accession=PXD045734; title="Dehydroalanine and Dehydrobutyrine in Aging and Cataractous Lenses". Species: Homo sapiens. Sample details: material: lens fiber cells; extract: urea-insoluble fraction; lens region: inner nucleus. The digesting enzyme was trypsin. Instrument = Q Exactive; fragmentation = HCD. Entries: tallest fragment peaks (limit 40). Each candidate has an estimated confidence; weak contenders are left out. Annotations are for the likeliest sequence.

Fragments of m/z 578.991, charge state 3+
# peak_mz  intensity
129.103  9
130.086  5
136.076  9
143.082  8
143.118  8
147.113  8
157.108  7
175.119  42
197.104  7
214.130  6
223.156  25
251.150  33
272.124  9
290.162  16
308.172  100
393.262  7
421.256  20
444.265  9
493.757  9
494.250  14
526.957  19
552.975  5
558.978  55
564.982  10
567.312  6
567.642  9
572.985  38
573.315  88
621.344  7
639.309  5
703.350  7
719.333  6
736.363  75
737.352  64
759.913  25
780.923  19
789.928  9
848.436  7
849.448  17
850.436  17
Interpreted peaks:
175.119 → y1
848.436 → y6
214.130 → b2
444.265 → b7++
621.344 → b10++
780.923 → b12++
157.108 → y1-H2O
197.104 → b2-NH3
572.985 → prec-H2O+++
573.315 → prec-NH3+++
136.076 → imm(Y)
Plausible peptides:
1) GRQYLLRPQEYRR, probability 90%
Modified residues: none | Formula: C76H123N27O20 | Calculated monoisotopic mass: 1733.9438 Da | Share of listed intensity explained: 28% | Backbone bonds with an ion: 4 of 12 | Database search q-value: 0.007 | Protein match: Gamma-crystallin C (CRYGC, P07315) | Observed mass: 1733.951 Da
Probable co-eluting peptide: AVHLPSGGQYK/2 at m/z 578.81, with y1 147.113, b3 308.172, b4 421.256, y6 639.309, y7 736.363, y8 849.448